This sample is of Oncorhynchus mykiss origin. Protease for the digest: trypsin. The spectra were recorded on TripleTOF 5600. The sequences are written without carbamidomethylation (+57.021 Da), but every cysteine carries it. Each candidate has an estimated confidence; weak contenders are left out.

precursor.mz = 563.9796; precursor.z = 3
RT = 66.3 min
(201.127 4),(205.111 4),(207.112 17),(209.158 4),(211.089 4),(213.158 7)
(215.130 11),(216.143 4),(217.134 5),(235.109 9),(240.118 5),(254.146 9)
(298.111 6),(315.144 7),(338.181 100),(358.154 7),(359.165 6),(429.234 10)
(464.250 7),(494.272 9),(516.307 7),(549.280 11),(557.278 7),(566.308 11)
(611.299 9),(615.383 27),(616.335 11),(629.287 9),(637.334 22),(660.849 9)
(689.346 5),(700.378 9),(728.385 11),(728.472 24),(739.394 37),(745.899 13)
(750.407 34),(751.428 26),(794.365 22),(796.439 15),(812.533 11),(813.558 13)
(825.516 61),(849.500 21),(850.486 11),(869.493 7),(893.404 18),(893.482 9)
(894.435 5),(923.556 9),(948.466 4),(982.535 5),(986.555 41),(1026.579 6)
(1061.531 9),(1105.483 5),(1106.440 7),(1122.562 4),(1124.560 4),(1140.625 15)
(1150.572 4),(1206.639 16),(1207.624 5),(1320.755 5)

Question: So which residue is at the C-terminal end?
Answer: R, that is, arginine.

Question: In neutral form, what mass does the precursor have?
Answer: That works out to 1688.917 Da: (m/z − 1.00728) × 3.

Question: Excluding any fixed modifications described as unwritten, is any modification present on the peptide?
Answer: No modifications to list.

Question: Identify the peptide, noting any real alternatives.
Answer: VLSAIGYHVLALDYR, 0.99

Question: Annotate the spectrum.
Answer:
213.158	b2
338.181	y2
358.154	int. GYH
566.308	y9-H2O^2+
637.334	y5
739.394	y13^2+
750.407	y6
849.500	y7
986.555	y8
1206.639	y10

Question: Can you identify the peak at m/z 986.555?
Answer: At m/z 986.555: y8, corresponding to the last 8 residues (HVLALDYR), charge 1+.

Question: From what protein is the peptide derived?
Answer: Si:ch211-117n7.6 (LOC110526516, A0A8C7Q7Y4), residues 167 to 181; the same sequence is also encoded elsewhere (other genes: 1).